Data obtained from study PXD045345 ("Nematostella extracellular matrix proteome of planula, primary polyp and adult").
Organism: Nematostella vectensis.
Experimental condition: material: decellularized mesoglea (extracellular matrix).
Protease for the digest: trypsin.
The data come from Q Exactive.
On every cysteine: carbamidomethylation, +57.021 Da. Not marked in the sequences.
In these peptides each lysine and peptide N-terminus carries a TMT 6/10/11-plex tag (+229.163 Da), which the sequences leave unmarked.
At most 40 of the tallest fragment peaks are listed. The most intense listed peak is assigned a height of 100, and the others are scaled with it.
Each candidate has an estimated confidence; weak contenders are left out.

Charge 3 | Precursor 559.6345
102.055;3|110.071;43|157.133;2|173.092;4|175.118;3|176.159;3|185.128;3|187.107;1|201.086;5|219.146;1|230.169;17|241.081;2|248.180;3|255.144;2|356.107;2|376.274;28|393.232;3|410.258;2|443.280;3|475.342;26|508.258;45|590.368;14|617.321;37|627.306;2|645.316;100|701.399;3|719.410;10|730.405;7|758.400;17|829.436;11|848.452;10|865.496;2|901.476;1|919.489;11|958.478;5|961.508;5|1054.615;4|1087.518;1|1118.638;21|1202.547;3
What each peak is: 376.274 y1, 475.342 y2, 590.368 y3, 719.410 y4, 848.452 y5, 919.489 y6, 393.232 b1, 508.258 b2, 645.316 b3, 758.400 b4, 829.436 b5, 958.478 b6, 1087.518 b7, 1202.547 b8, 701.399 y4-18, 901.476 y6-18, 627.306 b3-18, 617.321 a3, 730.405 a4, 157.133 int. LA-28, 173.092 int. AE-28, 185.128 int. LA, 201.086 int. AE, 102.055 imm E, 110.071 imm H, 230.169 tag ion
Assignment: YDHLAEEDVK
Assignment confidence: 99%
PTMs: only the fixed ones
Formula: C69[13C]8H119N15[15N]2O24
Calculated monoisotopic mass: 1675.8823 Da
Mass error: -0.4 ppm
Share of listed intensity explained: 88%
Backbone bonds with an ion: 9 of 9
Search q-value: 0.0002
From protein: Uncharacterized protein (NEMVEDRAFT_v1g233881, A7RFJ9)
Protein's organism: Nematostella vectensis